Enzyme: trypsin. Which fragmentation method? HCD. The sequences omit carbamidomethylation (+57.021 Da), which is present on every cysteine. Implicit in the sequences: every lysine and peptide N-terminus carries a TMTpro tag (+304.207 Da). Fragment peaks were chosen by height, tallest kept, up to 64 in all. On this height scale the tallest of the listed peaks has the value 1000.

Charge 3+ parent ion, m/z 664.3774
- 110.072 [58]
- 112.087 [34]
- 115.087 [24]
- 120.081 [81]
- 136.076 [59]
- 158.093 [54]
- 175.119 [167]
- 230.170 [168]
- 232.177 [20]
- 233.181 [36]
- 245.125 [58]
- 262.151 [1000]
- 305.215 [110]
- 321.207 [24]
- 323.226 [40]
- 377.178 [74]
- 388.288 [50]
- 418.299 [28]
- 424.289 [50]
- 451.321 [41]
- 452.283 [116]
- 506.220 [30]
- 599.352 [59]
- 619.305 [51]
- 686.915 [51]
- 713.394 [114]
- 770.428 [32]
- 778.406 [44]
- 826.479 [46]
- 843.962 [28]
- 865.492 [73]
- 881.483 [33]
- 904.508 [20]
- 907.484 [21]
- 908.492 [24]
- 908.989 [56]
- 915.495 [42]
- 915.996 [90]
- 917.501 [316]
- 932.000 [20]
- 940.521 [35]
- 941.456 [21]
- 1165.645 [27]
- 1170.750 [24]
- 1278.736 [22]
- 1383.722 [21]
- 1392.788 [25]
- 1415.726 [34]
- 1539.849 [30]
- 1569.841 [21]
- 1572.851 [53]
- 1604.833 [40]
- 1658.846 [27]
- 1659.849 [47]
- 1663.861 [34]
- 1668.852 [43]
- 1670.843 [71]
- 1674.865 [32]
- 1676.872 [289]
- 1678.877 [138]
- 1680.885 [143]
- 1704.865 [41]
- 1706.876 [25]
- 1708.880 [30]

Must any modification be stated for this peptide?
Negative.

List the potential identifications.
FFNLNKLEDSR (confidence 99%)

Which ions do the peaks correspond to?
immonium R-NH3 at 112.087, immonium F at 120.081, y1-NH3+ at 158.093, y1+ at 175.119, y2-NH3+ at 245.125, y2+ at 262.151, intact tag at 305.215, y3+ at 377.178, a1+ at 424.289, b1+ at 452.283, y4+ at 506.220, b2+ at 599.352, y5+ at 619.305, b6++ at 686.915, b3+ at 713.394, y10++ at 770.428, b4+ at 826.479, b9++ at 865.492, b5+ at 940.521, y7+ at 1165.645, y8+ at 1278.736, y9+ at 1392.788, y10+ at 1539.849

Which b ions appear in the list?
b1, b2, b3, b4, b5, b6 and b9.